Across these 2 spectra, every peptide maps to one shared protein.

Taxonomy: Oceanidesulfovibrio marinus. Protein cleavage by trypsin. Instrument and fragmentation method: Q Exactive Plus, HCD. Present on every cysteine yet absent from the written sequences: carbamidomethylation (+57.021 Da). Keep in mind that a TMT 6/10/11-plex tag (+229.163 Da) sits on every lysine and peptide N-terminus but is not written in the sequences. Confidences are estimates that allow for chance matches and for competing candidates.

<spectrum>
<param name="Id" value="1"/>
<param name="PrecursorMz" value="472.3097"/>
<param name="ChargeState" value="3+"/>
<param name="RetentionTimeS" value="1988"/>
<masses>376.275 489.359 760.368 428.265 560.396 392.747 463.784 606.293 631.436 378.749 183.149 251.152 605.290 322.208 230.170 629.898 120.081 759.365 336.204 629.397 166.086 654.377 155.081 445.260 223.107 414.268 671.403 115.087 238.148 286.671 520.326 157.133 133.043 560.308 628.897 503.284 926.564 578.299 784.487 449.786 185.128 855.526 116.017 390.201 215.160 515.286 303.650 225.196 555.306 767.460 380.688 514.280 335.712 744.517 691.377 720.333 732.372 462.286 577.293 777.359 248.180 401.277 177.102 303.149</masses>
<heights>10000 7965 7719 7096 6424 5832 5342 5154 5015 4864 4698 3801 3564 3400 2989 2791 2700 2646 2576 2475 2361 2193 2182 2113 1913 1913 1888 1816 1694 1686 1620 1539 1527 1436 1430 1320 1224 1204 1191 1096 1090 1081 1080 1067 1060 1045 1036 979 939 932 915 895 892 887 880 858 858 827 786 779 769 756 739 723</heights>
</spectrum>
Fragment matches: 376.28 (y(1) +K), 489.36 (y(2) +L), 560.40 (y(3) +A), 631.44 (y(4) +A), 744.52 (y(5) +L), 251.15 (b(2)^2 +RD), 286.67 (b(3)^2 +A), 671.40 (b(4) +V), 336.20 (b(4)^2), 784.49 (b(5) +L), 392.75 (b(5)^2), 855.53 (b(6) +A), 428.27 (b(6)^2), 926.56 (b(7) +A), 463.78 (b(7)^2), 520.33 (b(8)^2 +L), 555.31 (b(3)-NH3), 654.38 (b(4)-NH3), 767.46 (b(5)-NH3), 157.13 (int LA-CO), 185.13 (int LA), 230.17 (tag ion)
Proposed sequence: RDAVLAALK (confidence 99%)

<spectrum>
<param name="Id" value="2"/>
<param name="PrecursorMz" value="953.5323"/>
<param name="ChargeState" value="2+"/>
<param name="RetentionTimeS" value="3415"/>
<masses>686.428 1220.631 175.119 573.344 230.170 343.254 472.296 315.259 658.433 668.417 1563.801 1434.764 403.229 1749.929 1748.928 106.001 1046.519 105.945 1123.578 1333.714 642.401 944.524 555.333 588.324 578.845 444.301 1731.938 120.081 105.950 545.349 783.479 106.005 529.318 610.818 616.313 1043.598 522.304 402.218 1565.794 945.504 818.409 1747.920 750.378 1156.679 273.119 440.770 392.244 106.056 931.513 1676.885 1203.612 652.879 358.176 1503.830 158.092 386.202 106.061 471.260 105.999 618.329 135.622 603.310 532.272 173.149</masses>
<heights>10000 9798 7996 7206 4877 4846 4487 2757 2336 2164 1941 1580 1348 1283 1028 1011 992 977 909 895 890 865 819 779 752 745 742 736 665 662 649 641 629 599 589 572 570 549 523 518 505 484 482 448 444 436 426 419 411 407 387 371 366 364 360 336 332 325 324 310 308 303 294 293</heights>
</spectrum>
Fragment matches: 175.12 (y(1) +R), 403.23 (y(3) +ID), 532.27 (y(4) +E), 603.31 (y(5) +A), 750.38 (y(6) +F), 1123.58 (y(9) +PYL), 1220.63 (y(10) +P), 610.82 (y(10)^2), 1333.71 (y(11) +L), 1434.76 (y(12) +T), 1563.80 (y(13) +E), 343.25 (b(1) +I), 472.30 (b(2) +E), 573.34 (b(3) +T), 686.43 (b(4) +L), 783.48 (b(5) +P), 1043.60 (b(7) +PY), 1156.68 (b(8) +L), 1503.83 (b(11) +FAE), 1731.94 (b(13) +ID), 158.09 (y(1)-NH3), 273.12 (y(2)-NH3), 386.20 (y(3)-NH3), 1203.61 (y(10)-NH3), 555.33 (b(3)-H2O), 668.42 (b(4)-H2O), 315.26 (a(1)), 444.30 (a(2)), 545.35 (a(3)), 658.43 (a(4)), 944.52 (precursor-H2O^2), 358.18 (int PPY), 471.26 (int LPPY), 618.33 (int PPYLF), 120.08 (imm F), 230.17 (tag ion)
Proposed sequence: IETLPPYLFAEIDR (confidence 99%)

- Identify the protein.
  Aminotransferase (DQK91_06245, A0A6P1ZI72).

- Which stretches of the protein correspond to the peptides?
  IETLPPYLFAEIDR (10-23), RDAVLAALK (306-314).

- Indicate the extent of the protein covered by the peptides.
  Covered: 23 of 390 residues = 6%.